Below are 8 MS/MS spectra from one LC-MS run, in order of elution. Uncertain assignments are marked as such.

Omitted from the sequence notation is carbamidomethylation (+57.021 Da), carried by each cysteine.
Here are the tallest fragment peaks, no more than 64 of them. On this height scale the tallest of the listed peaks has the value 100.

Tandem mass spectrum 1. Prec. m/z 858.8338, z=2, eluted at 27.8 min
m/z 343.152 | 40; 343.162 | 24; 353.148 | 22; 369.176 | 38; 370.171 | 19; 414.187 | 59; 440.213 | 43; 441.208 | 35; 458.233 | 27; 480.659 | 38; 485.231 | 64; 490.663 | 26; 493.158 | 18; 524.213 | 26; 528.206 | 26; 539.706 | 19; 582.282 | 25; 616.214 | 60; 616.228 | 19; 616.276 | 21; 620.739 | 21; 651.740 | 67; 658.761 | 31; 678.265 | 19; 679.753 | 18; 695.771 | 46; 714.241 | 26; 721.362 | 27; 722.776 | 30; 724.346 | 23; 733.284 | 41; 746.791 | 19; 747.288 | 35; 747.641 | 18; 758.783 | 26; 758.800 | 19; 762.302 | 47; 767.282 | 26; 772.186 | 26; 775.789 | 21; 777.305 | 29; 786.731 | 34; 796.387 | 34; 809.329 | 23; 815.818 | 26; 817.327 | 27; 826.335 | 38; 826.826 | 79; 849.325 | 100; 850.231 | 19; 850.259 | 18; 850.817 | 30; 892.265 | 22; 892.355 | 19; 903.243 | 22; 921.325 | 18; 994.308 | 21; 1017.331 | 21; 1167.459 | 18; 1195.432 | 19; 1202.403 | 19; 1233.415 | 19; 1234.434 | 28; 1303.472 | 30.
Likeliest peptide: none found
Measured neutral mass: 1715.653 Da

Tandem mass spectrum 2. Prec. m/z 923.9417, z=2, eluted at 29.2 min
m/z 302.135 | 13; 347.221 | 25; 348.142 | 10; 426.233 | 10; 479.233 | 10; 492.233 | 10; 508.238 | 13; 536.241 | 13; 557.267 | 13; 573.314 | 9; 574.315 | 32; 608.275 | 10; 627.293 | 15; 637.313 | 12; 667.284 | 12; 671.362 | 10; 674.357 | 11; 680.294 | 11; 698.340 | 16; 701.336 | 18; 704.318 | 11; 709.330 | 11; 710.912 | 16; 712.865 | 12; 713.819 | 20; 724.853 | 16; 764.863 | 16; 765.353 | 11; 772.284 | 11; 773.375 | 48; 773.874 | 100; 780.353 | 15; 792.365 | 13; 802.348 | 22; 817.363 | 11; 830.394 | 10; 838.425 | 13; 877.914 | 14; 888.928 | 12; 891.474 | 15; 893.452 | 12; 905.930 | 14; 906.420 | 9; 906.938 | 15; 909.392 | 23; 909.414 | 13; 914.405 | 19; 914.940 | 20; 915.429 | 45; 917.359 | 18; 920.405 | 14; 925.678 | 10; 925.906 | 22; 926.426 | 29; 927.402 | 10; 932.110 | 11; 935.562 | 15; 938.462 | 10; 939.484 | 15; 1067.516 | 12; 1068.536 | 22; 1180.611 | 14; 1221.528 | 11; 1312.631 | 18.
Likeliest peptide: ATEPHMLETYTPEVTK (probable, 90%)
Measured neutral mass: 1845.869 Da
Order not fixed by the main ion series: A1-E3, T9-Y10, P12-E13, V14-K16
Peak labels: 773.375 = y13++; 915.429 = p-NH3++; 347.221 = y3+; 914.940 = p-H2O++; 764.863 = y13-NH3++; 724.853 = y12++; 780.353 = b7+; 1180.611 = y10+; 536.241 = b5+; 909.414 = b8+; 302.135 = b3+; 1067.516 = y9+; 667.284 = b6+; 674.357 = y6+; 709.330 = int(PHMLET); 938.462 = y8+; 573.314 = y5+

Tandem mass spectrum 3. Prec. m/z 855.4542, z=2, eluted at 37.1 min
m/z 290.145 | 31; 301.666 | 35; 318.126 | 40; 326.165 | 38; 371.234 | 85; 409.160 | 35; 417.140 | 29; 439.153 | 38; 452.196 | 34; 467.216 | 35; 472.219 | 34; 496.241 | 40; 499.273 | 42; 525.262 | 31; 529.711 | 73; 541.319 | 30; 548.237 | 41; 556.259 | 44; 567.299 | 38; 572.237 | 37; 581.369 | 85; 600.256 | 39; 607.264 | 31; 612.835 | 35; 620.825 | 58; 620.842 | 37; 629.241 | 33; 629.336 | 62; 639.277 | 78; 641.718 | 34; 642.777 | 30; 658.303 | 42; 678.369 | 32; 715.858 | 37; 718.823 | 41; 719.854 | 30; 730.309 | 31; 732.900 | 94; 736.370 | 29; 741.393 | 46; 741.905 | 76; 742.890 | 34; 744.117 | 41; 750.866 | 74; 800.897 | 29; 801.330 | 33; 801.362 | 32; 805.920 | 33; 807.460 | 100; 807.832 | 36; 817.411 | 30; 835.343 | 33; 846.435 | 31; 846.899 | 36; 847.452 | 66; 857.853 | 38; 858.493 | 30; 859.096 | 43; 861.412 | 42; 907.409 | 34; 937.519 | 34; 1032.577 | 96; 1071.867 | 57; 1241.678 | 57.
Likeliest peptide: unknown
Measured neutral mass: 1708.894 Da

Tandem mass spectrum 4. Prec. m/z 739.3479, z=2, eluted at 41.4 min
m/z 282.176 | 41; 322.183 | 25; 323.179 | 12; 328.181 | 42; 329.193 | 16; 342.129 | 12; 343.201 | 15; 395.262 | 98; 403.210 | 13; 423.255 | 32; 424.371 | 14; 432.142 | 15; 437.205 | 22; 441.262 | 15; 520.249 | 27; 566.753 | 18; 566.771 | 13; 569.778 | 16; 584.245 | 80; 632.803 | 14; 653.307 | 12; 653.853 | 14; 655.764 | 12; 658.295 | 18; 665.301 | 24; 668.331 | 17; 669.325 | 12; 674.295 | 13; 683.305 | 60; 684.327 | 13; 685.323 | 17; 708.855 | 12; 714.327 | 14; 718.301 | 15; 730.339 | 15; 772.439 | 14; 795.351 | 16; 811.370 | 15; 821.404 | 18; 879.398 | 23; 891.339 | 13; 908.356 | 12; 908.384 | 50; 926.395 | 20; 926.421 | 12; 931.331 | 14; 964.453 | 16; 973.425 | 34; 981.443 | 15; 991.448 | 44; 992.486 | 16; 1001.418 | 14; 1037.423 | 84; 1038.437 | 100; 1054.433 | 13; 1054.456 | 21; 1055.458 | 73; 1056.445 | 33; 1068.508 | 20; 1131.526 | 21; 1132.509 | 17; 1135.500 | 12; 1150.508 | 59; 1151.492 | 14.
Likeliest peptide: no peptide assigned
Measured neutral mass: 1476.681 Da

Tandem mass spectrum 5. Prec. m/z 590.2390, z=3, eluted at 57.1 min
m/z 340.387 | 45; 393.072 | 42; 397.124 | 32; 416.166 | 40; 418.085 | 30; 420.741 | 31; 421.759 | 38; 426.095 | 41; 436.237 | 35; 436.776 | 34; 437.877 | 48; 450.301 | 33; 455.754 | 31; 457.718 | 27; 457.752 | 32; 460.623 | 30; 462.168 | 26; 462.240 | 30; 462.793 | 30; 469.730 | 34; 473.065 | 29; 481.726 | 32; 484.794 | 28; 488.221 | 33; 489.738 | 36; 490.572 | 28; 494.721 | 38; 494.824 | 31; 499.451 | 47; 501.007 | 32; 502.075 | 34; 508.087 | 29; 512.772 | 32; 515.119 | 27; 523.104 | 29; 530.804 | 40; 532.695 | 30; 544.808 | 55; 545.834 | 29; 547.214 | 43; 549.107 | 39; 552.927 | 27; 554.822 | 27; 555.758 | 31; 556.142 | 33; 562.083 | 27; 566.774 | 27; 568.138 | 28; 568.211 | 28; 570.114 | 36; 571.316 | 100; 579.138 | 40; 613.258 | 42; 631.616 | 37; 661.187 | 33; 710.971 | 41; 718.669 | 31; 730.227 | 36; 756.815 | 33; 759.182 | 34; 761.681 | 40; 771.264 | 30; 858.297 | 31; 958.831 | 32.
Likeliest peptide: unidentified
Measured neutral mass: 1767.695 Da

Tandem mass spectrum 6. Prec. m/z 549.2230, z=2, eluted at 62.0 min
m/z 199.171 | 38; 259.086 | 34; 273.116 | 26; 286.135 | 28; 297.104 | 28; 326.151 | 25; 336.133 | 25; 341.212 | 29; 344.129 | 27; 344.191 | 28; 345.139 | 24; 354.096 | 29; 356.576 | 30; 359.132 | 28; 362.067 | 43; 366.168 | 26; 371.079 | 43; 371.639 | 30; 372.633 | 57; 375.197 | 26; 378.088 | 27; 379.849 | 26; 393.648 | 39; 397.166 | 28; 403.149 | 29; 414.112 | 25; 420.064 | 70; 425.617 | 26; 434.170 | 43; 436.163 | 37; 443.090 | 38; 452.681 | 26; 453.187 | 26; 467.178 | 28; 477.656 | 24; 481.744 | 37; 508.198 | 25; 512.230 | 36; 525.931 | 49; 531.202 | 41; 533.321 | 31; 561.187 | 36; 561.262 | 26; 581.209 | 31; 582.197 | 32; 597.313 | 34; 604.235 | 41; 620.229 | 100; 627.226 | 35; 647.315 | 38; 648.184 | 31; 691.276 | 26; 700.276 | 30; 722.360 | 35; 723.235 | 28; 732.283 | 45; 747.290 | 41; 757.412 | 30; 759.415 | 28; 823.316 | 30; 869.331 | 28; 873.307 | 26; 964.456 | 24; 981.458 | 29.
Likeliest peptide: no confident match
Measured neutral mass: 1096.431 Da

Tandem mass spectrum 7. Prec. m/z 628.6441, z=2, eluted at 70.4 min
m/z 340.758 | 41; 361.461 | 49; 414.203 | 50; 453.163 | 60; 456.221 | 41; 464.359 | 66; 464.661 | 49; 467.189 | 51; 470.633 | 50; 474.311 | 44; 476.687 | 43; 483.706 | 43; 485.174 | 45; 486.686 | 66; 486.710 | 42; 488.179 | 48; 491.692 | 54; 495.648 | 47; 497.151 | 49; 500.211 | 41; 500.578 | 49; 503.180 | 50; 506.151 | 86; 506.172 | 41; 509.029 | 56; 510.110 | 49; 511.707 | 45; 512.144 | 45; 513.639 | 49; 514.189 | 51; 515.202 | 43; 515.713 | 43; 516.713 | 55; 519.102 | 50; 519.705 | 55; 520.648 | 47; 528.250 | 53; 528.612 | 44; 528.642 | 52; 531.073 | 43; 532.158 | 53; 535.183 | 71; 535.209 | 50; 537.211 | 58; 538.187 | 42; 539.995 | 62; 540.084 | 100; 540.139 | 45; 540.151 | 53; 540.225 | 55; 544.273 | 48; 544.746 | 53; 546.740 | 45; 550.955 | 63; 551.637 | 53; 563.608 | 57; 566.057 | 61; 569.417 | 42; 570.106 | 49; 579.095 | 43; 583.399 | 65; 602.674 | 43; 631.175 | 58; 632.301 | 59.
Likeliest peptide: unidentified
Measured neutral mass: 1255.274 Da

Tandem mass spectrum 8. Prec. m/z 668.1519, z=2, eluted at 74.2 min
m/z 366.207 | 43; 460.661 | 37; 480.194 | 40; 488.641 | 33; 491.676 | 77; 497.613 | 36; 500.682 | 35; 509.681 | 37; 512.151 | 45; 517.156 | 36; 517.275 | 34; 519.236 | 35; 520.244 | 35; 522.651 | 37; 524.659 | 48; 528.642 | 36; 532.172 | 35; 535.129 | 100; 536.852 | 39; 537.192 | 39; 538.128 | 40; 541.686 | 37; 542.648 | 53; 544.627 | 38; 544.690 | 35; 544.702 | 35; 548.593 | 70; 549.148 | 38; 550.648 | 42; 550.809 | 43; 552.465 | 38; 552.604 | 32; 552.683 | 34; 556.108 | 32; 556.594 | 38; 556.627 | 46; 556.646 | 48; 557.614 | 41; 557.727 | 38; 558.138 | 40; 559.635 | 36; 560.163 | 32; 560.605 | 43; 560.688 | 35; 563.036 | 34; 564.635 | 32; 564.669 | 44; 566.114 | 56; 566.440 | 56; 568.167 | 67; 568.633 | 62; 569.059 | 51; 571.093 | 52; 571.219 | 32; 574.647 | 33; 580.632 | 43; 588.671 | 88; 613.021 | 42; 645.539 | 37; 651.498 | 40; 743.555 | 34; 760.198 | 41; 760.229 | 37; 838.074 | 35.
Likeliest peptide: unassigned
Measured neutral mass: 1334.289 Da

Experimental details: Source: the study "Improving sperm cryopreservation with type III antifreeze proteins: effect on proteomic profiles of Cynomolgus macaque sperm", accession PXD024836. The study asks how antifreeze protein III (AFP III) protects cynomolgus macaque sperm during cryopreservation. Sperm proteomes of three groups were compared: fresh sperm, sperm frozen-thawed without AFP III, and sperm frozen-thawed with 0.1 µg/ml AFP III. Conditions of this sample: organism: Macaca fascicularis; material: sperm. Protease: trypsin. Measurements were performed with timsTOF Pro as the instrument.